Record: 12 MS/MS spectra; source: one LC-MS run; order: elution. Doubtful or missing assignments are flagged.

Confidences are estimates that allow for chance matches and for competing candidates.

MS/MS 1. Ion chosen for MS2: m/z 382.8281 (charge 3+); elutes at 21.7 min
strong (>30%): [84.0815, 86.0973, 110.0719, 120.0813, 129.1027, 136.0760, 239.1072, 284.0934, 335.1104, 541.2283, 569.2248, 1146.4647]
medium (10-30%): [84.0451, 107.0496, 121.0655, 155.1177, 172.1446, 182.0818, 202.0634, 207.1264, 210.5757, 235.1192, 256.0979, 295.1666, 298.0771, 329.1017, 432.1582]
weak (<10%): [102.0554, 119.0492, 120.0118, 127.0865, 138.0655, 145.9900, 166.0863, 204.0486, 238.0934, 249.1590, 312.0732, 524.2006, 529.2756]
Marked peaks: none
Peptide: none found
Precursor neutral mass: 1145.462 Da

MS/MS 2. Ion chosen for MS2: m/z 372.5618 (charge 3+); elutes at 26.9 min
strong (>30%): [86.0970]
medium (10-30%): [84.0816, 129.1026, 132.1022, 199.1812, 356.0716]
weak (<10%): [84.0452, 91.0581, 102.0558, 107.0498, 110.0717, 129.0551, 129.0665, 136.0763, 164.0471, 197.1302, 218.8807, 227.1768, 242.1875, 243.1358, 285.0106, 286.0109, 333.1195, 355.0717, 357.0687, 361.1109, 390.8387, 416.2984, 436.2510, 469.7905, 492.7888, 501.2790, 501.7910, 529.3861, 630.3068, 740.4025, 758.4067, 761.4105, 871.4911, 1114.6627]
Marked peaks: 132.1022 y1, 129.1026 b2(2+), 758.4067 b6, 871.4911 b7, 436.2510 b7(2+), 492.7888 b8(2+), 227.1768 y2-H2O, 740.4025 b6-H2O, 243.1358 int(EL), 84.0452 Imm-E-H2O, 84.0816 Imm-K-NH3, 86.0970 Imm-L/I, 102.0558 Imm-E
Peptide: KKKEDELIL (prob. 80%)
Precursor neutral mass: 1114.664 Da

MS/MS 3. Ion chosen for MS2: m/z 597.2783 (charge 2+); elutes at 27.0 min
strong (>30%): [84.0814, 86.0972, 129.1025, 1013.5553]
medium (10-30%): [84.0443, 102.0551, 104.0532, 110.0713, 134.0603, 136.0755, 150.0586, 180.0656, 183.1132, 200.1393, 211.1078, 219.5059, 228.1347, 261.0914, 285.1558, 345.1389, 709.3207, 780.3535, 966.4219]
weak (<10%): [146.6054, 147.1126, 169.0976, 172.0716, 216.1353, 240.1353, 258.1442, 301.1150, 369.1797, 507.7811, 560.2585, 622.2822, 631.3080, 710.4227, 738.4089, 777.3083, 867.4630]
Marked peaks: 150.0586 y1, 622.2822 y5, 709.3207 y6, 780.3535 y7, 966.4219 y9, 228.1347 b2, 285.1558 b3, 261.0914 y2-H2O, 211.1078 b2-NH3, 200.1393 a2, 172.0716 int(NG), 216.1353 int(SK), 301.1150 int(NGE), 345.1389 int(SQE), 84.0443 Imm-E-H2O, 84.0814 Imm-K-NH3, 86.0972 Imm-L/I, 102.0551 Imm-E, 104.0532 Imm-M
Peptide: LNGEASKSQEM (prob. 98%)
Modifications: none | Precursor neutral mass: 1192.542 Da

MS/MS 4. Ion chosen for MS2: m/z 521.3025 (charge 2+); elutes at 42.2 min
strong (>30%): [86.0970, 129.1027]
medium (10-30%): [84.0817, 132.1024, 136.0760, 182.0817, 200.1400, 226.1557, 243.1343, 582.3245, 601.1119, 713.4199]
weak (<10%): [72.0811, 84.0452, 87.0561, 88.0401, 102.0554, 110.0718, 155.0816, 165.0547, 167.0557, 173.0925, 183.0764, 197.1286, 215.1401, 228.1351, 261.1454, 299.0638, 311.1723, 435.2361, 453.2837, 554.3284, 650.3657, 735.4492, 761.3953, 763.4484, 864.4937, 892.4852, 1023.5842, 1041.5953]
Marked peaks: 132.1024 y1, 261.1454 y2, 713.4199 y6, 554.3284 b5, 243.1343 y2-H2O, 183.0764 b2-H2O, 311.1723 b3-H2O, 650.3657 b6-H2O, 763.4484 b7-H2O, 892.4852 b8-H2O, 102.0554 a1, 173.0925 a2, 1041.5953 prec, 453.2837 int(PKNL), 582.3245 int(PKNLE), 84.0452 Imm-E-H2O, 84.0817 Imm-K-NH3, 86.0970 Imm-L/I, 87.0561 Imm-N
Peptide: EAKPKNLEL (prob. 90%)
Modifications: none | Precursor neutral mass: 1040.590 Da

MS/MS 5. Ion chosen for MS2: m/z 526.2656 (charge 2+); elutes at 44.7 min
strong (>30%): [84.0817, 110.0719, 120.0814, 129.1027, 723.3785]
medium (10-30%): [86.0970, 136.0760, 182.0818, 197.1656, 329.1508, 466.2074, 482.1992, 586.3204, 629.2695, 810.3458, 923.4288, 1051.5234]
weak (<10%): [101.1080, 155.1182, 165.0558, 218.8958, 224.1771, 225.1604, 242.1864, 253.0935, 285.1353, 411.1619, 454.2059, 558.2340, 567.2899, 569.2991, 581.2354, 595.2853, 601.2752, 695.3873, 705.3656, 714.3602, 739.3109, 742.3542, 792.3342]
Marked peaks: 182.0818 y1, 329.1508 y2, 466.2074 y3, 581.2354 y4, 739.3109 y6, 810.3458 y7, 923.4288 y8, 242.1864 b2, 586.3204 b6, 723.3785 b7, 792.3342 y7-H2O, 224.1771 b2-H2O, 225.1604 b2-NH3, 569.2991 b6-NH3, 705.3656 b7-H2O, 101.1080 a1, 695.3873 a7, 1051.5234 prec, 253.0935 int(DH), 285.1353 int(HF), 411.1619 int(SADH), 84.0817 Imm-K-NH3, 86.0970 Imm-L/I, 110.0719 Imm-H, 120.0814 Imm-F, 136.0760 Imm-Y
Peptide: KLASADHFY (prob. 99%)
Modifications: none | Precursor neutral mass: 1050.517 Da

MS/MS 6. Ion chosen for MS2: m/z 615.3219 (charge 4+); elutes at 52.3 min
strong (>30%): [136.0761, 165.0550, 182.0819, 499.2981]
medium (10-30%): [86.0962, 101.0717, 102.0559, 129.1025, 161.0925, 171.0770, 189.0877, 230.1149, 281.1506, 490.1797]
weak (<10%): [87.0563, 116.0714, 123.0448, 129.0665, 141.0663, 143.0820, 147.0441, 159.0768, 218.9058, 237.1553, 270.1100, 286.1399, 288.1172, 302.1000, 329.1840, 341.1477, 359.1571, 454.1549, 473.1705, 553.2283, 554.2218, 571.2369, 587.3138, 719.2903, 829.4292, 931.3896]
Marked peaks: none
Peptide: unknown
Precursor neutral mass: 2457.258 Da

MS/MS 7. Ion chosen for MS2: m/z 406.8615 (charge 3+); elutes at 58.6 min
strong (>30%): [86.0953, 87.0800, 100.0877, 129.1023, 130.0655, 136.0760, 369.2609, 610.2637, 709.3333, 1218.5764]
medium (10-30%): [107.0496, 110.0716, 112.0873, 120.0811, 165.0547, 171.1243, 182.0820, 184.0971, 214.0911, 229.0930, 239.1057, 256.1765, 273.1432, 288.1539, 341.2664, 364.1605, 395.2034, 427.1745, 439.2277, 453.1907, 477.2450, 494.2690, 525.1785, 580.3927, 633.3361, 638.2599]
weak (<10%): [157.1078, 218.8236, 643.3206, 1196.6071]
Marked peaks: none
Peptide: unidentified
Precursor neutral mass: 1217.563 Da

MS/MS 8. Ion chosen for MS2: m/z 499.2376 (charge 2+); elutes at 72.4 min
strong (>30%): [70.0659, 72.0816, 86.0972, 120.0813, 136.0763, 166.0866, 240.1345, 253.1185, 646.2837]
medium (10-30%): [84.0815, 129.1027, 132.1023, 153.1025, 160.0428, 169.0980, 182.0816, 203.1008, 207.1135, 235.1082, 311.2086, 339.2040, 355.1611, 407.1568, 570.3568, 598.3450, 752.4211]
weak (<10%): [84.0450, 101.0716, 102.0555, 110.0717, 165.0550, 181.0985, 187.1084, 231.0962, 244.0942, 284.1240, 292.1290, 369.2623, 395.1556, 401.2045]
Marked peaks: 166.0866 y1, 253.1185 y2, 292.1290 b2, 407.1568 b3, 646.2837 b6, 235.1082 y2-H2O, 169.0980 int(PA), 187.1084 int(VS), 240.1345 int(PAA), 244.0942 int(QD), 284.1240 int(DPA), 339.2040 int(PAAV), 355.1611 int(DPAA), 70.0659 Imm-P, 72.0816 Imm-V, 84.0450 Imm-Q-NH3, 101.0716 Imm-Q, 120.0813 Imm-F, 136.0763 Imm-Y
Peptide: YQDPAAVSF (prob. 90%)
Modifications: none | Precursor neutral mass: 996.461 Da

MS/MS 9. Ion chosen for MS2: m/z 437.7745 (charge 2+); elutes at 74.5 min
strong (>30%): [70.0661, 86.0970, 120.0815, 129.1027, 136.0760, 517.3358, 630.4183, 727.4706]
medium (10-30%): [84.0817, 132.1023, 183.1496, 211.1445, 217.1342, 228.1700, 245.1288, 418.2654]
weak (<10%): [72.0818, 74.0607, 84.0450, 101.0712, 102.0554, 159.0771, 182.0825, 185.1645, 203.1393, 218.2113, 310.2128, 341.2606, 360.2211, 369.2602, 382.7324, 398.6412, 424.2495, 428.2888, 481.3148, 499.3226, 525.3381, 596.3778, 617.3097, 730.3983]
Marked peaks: 132.1023 y1, 203.1393 y2, 418.2654 y4, 517.3358 y5, 630.4183 y6, 727.4706 y7, 245.1288 b2, 499.3226 y5-H2O, 217.1342 a2, 159.0771 int(SA), 183.1496 int(PL-CO), 211.1445 int(PL), 228.1700 int(VK), 310.2128 int(PLV), 428.2888 int(LVKS), 525.3381 int(PLVKS), 596.3778 int(PLVKSA), 70.0661 Imm-P, 72.0818 Imm-V, 84.0817 Imm-K-NH3, 86.0970 Imm-L/I, 120.0815 Imm-F
Peptide: FPLVKSAL (prob. 95%)
Modifications: none | Precursor neutral mass: 873.534 Da

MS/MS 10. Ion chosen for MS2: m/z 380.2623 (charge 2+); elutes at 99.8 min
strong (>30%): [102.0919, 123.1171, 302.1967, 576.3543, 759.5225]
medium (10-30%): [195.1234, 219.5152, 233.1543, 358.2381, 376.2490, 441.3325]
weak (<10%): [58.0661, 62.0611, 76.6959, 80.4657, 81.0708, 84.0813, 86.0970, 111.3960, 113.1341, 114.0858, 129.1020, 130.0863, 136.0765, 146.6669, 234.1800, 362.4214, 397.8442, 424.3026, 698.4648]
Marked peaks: none
Peptide: unidentified
Precursor neutral mass: 758.510 Da

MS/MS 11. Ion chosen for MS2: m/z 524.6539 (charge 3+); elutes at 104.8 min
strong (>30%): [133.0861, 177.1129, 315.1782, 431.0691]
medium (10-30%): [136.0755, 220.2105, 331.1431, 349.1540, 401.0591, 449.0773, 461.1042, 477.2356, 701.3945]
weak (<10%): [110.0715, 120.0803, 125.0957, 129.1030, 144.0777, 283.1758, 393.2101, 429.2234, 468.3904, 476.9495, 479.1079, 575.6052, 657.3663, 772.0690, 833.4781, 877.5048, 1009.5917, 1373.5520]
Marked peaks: none
Peptide: not identified
Precursor neutral mass: 1570.940 Da

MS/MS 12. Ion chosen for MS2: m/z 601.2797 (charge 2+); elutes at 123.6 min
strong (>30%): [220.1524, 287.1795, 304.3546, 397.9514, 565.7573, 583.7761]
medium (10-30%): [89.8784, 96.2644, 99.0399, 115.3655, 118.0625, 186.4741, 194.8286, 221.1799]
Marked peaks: none
Peptide: no confident match
Precursor neutral mass: 1200.545 Da

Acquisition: The analysed material came from Homo sapiens. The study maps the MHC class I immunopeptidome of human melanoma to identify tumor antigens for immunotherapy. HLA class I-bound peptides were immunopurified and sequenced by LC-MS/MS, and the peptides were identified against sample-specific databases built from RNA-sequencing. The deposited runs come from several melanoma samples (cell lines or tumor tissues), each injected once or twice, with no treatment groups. Sample conditions: extract: MHC class I immunoprecipitated peptides. Was there a digestion step? No, the peptides were measured without protease treatment. Instrument = orbitrap.